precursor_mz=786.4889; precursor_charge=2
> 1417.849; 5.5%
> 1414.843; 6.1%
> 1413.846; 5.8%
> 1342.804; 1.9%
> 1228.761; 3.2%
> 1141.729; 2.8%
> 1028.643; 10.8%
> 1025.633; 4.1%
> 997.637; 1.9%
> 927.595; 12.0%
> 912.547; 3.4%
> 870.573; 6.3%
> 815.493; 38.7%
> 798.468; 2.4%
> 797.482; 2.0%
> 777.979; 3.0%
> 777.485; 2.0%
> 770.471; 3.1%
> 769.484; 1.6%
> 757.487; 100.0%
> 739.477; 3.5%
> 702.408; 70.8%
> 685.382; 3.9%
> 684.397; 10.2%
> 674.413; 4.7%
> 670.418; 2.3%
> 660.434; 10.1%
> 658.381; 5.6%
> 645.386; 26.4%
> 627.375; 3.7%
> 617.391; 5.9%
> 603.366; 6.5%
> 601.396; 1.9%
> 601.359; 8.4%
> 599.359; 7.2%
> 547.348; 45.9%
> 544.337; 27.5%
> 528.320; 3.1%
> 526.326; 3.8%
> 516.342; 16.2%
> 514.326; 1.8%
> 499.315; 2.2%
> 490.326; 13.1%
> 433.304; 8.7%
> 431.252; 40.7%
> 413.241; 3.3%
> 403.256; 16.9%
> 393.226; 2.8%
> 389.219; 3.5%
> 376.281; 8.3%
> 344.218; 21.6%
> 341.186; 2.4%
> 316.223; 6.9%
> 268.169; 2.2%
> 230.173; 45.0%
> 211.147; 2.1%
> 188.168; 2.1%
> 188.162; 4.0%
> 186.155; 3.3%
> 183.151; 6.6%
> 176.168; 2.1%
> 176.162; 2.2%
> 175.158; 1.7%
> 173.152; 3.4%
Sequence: [TMT6plex]-NSLTGLPIGGGK[TMT6plex]
Posterior probability: 0.99
Competing matches: none close
Molecular formula: C64[13C]8H124N16[15N]2O20; Theoretical neutral mass: 1570.9448 Da; Precursor mass error: +11.7 ppm; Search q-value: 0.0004; Protein's organism: Desulfitobacterium hafniense; Order taken from the database: none
Peak labels:
internal LP-CO	183.151
internal LP	211.147
intact tag	230.173
internal GLP	268.169
a1	316.223
b1	344.218
y1	376.281
a2	403.256
b2-H2O	413.241
b2	431.252
y2	433.304
y3	490.326
a3	516.342
b3-H2O	526.326
b3	544.337
y4	547.348
a4	617.391
b4-H2O	627.375
b4	645.386
y5	660.434
a5	674.413
b5-H2O	684.397
b5-NH3	685.382
b5	702.408
y6	757.487
prec-H2O 2+	777.485
prec-NH3 2+	777.979
b6-H2O	797.482
b6-NH3	798.468
b6	815.493
y7	870.573
b7	912.547
y8	927.595
a8	997.637
b8	1025.633
y9	1028.643
y10	1141.729
y11	1228.761

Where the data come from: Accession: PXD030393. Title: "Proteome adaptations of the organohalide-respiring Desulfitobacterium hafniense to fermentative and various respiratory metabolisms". The material is from Desulfitobacterium hafniense DCB-2. Sample details: strain: DCB-2; material: cells; extract: OFF-Gel peptide fraction; fraction: 12. Digestion of the proteins employed trypsin. The instrument was Orbitrap Fusion Lumos, and the fragmentation method was HCD.